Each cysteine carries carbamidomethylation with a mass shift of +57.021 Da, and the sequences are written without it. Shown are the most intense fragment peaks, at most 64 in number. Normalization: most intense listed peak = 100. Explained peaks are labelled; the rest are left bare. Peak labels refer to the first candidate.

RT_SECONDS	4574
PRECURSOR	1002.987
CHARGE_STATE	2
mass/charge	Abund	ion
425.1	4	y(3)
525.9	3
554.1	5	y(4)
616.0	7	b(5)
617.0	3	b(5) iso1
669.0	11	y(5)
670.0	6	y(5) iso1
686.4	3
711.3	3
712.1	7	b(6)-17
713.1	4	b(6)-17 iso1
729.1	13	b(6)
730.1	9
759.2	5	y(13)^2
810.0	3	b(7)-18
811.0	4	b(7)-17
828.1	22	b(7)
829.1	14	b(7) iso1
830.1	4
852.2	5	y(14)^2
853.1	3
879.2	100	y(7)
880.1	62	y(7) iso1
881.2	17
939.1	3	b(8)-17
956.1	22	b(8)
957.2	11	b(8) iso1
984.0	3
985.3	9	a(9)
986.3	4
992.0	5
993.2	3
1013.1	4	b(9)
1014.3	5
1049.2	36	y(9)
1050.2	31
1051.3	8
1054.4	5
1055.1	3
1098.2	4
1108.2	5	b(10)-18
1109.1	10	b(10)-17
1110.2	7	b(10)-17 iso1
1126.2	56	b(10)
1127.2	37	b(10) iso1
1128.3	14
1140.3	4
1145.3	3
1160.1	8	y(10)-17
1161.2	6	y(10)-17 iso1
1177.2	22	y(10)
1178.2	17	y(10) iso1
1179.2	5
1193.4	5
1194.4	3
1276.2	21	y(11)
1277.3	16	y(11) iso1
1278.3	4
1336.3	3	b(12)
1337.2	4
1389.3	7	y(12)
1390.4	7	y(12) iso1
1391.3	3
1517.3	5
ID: N(+0.98)GEWQIVQGLPIDEYSR (confidence 90%)
Modifications: deamidation on N1 | Theoretical neutral mass: 2003.9589 Da | Explained intensity: 78% | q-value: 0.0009 | Precursor neutral mass: 2003.959 Da | Order taken from the database: N1-E3, P11-I12, Y15-R17

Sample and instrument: Untargeted LC-MS runs of samples labelled Opuntia (prickly pear cactus), in two groups coded E and EndoR that were acquired on different occasions. The enzyme used for digestion was trypsin. For these spectra the fragmentation method was CID. Fragments were measured at unit resolution, so match them within 0.5 m/z.